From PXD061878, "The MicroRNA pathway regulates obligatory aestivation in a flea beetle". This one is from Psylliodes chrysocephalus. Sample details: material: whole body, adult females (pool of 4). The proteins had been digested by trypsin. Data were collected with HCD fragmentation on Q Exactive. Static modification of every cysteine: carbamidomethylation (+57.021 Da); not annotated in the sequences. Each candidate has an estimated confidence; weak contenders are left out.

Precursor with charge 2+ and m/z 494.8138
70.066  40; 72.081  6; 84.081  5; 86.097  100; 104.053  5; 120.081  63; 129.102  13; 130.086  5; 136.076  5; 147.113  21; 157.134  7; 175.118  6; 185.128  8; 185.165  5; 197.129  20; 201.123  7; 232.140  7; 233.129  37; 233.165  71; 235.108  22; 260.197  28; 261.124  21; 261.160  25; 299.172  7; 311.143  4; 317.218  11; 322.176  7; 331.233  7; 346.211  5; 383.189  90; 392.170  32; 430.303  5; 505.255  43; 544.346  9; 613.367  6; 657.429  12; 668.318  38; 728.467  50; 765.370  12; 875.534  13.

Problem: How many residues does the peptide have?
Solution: A total of 9 residues.

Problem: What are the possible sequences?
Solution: LFALNIGLK
ID confidence: 99%
Other possibilities: n/a

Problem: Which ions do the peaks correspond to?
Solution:
84.081	Imm-K-NH3
86.097	Imm-L/I
120.081	Imm-F
129.102	y_1-H2O
130.086	y_1-NH3
147.113	y_1
157.134	AL-CO internal
185.128	AL internal
233.165	a_2
260.197	y_2
261.160	b_2
299.172	ALN internal
317.218	y_3
430.303	y_4
544.346	y_5
657.429	y_6
728.467	y_7
875.534	y_8

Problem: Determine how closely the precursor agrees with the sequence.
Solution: Calculated m/z 494.8131 implies an error of +1.4 ppm.

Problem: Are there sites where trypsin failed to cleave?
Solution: None.